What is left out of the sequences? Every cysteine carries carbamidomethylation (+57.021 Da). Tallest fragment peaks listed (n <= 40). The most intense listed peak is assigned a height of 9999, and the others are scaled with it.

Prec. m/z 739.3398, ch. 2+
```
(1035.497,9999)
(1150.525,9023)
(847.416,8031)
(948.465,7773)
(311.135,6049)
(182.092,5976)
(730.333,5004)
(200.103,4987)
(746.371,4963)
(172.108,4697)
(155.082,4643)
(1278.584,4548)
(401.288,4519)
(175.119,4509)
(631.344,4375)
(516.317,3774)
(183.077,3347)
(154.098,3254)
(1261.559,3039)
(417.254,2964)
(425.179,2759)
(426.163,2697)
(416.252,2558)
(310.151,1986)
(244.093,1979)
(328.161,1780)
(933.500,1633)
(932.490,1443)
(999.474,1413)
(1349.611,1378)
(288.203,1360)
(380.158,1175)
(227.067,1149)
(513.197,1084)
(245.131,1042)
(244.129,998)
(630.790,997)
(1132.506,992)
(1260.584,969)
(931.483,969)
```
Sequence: QAQDSTTDDDLLR
Estimated confidence: 99%
Mods: none | Formula: C58H96N18O27 | Calculated mass: 1476.6692 Da | Error: -2.8 ppm | Intensity explained: 83% | Cleavages seen: 12 of 12 | Species: Bombyx mori | Observed mass: 1476.665 Da | Stretches of unproven order: none
Matched peaks:
- 172.108: a2
- 175.119: y1
- 182.092: b2-H2O
- 183.077: b2-NH3
- 200.103: b2
- 244.093: QD internal
- 288.203: y2
- 310.151: b3-H2O
- 311.135: b3-NH3
- 328.161: b3
- 401.288: y3
- 425.179: b4-H2O
- 426.163: b4-NH3
- 513.197: b5-NH3
- 516.317: y4
- 630.790: y11-H2O^2
- 631.344: y5
- 730.333: prec-H2O^2
- 746.371: y6
- 847.416: y7
- 948.465: y8
- 1035.497: y9
- 1132.506: y10-H2O
- 1150.525: y10
- 1260.584: y11-H2O
- 1261.559: y11-NH3
- 1278.584: y11
- 1349.611: y12

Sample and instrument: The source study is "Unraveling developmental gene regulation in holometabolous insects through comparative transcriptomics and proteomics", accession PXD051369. The sample was taken from Bombyx mori. Digestion of the proteins employed trypsin. The spectra come from Orbitrap Exploris 480, and fragmentation was by HCD.